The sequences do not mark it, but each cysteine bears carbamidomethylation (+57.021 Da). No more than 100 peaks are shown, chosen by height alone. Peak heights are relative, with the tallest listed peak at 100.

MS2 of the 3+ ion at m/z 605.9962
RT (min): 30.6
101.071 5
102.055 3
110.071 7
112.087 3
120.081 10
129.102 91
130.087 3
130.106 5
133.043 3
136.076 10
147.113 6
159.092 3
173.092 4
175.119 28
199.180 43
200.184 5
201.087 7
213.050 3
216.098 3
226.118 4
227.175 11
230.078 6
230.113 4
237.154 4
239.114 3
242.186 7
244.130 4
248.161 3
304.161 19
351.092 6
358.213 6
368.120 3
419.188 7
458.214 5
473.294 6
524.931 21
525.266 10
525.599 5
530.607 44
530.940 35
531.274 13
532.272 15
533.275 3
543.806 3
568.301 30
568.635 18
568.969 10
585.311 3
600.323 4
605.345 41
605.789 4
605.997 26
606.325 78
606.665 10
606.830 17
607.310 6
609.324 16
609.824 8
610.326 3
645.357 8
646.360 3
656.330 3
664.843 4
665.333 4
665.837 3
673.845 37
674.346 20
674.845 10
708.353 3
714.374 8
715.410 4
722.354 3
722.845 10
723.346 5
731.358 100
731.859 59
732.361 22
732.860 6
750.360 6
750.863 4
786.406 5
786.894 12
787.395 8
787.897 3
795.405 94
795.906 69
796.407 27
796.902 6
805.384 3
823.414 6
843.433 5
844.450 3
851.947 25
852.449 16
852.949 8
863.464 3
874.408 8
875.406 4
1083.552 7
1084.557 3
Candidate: ILKDEMNKEIEAARR, probability 0.99
Chemical formula: C76H134N24O25S
Precursor mass error: -0.3 ppm
Bond coverage: 9 of 14
Precursor neutral mass: 1814.967 Da
Peak identities:
* 175.119 = y(1)+
* 473.294 = y(4)+
* 358.213 = y(6)++
* 543.806 = y(9)++
* 609.324 = y(10)++
* 673.845 = y(11)++
* 731.358 = y(12)++
* 795.405 = y(13)++
* 530.607 = y(13)+++
* 851.947 = y(14)++
* 568.301 = y(14)+++
* 227.175 = b(2)+
* 585.311 = y(5)-NH3+
* 664.843 = y(11)-H2O++
* 665.333 = y(11)-NH3++
* 722.354 = y(12)-H2O++
* 722.845 = y(12)-NH3++
* 786.406 = y(13)-H2O++
* 786.894 = y(13)-NH3++
* 843.433 = y(14)-NH3++
* 1083.552 = b(9)-H2O+
* 199.180 = a(2)+
* 600.323 = parent-NH3+++
* 605.997 = parent+++
* 173.092 = internal EA-CO
* 201.087 = internal EA
* 242.186 = internal LK
* 244.130 = internal KD
* 102.055 = immonium E
* 112.087 = immonium R-NH3
* 200.184 = a(2)+ M+1
* 530.940 = y(13)+++ M+1
* 531.274 = y(13)+++ M+2
* 568.635 = y(14)+++ M+1
* 568.969 = y(14)+++ M+2
* 609.824 = y(10)++ M+1
* 610.326 = y(10)++ M+2
* 665.837 = y(11)-NH3++ M+1
* 674.346 = y(11)++ M+1
* 674.845 = y(11)++ M+2
* 723.346 = y(12)-NH3++ M+1
* 731.859 = y(12)++ M+1
* 732.361 = y(12)++ M+2
* 732.860 = y(12)++ M+3
* 787.395 = y(13)-NH3++ M+1
* 787.897 = y(13)-NH3++ M+2
* 795.906 = y(13)++ M+1
* 796.407 = y(13)++ M+2
* 796.902 = y(13)++ M+3
* 852.449 = y(14)++ M+1
* 852.949 = y(14)++ M+2
* 1084.557 = b(9)-H2O+ M+1

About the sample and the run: The origin of the sample is Homo sapiens. Experimental condition: material: ejaculated spermatozoa. The proteins were cleaved with trypsin. Dissociation method: HCD.